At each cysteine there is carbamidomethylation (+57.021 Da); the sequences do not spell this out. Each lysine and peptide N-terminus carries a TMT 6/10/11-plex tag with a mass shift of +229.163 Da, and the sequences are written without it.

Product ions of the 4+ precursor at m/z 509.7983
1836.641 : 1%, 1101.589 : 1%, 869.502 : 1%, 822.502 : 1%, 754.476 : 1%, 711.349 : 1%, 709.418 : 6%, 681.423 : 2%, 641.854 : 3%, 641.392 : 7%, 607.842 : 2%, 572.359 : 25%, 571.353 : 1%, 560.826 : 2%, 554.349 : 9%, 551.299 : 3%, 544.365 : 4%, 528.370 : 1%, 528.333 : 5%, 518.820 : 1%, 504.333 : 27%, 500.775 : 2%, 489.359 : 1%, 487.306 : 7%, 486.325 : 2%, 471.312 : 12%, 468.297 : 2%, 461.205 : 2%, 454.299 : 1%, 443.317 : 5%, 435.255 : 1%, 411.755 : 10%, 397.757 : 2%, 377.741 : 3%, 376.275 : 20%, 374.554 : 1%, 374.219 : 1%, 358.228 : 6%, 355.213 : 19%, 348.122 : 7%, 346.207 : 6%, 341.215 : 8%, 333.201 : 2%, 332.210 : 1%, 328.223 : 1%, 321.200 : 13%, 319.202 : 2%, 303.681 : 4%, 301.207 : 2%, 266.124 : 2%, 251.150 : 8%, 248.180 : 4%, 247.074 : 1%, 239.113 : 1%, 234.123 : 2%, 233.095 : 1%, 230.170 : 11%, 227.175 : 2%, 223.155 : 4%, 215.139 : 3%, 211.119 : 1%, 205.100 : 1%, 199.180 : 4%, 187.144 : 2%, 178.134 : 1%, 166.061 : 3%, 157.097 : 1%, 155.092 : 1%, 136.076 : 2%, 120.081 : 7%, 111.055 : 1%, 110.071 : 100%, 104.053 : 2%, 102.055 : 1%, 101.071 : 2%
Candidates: {"AGLTHIITMDLHQK": "low, 50%", "AGLTHLITMDLHQK": "low, 50%"}
The I/L forms fit the peaks equally well.
Observed mass: 2035.164 Da
Ion assignments (best match): 110.071 = Imm-H, 504.333 = y2, 572.359 = b4, 376.275 = y1, 355.213 = b5++, 321.200 = y3++, 471.312 = b3, 230.170 = cleaved tag, 411.755 = b6++, 554.349 = b4-H2O, 251.150 = int(HI), 348.122 = int(TMD), 641.392 = y3, 487.306 = y2-NH3, 709.418 = b5, 358.228 = b2, 346.207 = b5-H2O++, 443.317 = a3, 199.180 = int(II-CO), 223.155 = int(HI-CO), 544.365 = a4, 641.854 = b10++, 215.139 = int(LT), 377.741 = y4++, 551.299 = y7++, 486.325 = y2-H2O, 468.297 = b7++, 461.205 = int(ITMD), 607.842 = y8++, 104.053 = Imm-M, 266.124 = int(HQ), 101.071 = Imm-Q, 227.175 = int(II), 187.144 = int(LT-CO), 301.207 = b1, 681.423 = a5, 500.775 = y6++, 754.476 = y4, 869.502 = y5, 205.100 = int(TM-CO), 518.820 = b8++, 435.255 = y5++, 233.095 = int(TM), 239.113 = int(TH), 211.119 = int(TH-CO), 822.502 = b6, 247.074 = int(MD), 1101.589 = y7, 328.223 = int(IIT)

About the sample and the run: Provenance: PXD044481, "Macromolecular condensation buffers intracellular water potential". Sampled organism(s): Mus musculus. Sample details: material: primary lung fibroblasts; tmt channels: control, hypoosmotic, hyperosmotic, low temperature, high temperature (duplicates) mixed in one run. enzyme=trypsin. Acquisition details: instrument Q Exactive, fragmentation HCD.